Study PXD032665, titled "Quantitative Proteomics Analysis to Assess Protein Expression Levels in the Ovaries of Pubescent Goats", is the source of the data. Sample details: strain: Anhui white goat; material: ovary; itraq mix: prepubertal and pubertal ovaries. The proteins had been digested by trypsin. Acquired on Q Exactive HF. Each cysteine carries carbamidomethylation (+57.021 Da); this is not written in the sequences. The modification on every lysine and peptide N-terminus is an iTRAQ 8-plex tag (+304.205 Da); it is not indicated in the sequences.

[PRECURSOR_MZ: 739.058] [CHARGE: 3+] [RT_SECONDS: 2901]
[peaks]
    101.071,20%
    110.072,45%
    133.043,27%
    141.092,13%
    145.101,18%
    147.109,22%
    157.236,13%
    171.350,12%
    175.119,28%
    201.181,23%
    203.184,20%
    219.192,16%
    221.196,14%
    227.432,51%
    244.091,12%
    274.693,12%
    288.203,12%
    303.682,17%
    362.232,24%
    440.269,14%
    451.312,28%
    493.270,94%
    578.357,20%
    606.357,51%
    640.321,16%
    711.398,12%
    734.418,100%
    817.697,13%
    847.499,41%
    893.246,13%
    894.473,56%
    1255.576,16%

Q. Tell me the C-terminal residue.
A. Arginine, i.e. R.

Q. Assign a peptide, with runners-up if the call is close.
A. GMLQLLSNCPAETAHLR
Confidence in the match: confident
Next best: none found

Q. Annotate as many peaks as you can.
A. [(101.071, "imm. Q"), (110.072, "imm. H"), (133.043, "imm. C(cam)"), (175.119, "y1"), (288.203, "y2"), (362.232, "b1"), (493.270, "b2"), (578.357, "a3"), (606.357, "b3"), (734.418, "b4"), (847.499, "b5"), (894.473, "y8"), (1255.576, "y11")]